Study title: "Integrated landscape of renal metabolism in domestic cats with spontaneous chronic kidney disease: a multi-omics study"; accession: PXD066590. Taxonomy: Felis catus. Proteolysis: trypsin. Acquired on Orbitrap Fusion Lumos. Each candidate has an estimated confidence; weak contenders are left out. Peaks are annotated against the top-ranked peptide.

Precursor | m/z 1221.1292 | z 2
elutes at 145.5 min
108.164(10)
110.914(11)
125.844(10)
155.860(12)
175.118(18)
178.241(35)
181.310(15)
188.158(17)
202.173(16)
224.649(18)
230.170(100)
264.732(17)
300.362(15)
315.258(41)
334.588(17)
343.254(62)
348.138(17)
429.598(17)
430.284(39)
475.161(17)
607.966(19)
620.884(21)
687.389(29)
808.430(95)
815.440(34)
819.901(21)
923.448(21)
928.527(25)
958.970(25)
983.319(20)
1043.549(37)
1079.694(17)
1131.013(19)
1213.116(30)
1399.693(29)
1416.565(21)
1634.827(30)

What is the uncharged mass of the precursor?
2440.244 Da [(m/z − 1.00728) × 2].

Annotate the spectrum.
230.17 [tag ion]; 808.43 [y7]; 343.25 [b1]; 315.26 [a1]; 430.28 [b2]; 1043.55 [b7]; 815.44 [b5]; 687.39 [b4]; 928.53 [b6]; 923.45 [y8]; 175.12 [y1]

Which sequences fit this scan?
[+229.1629]-LSQEQIDNFTLDINTAYAR (prob. 99%)

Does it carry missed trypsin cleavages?
None.

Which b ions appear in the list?
b1, b2, b4, b5, b6 and b7.

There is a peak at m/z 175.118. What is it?
It is y1 at m/z 175.118: the last residue (R), charge 1+.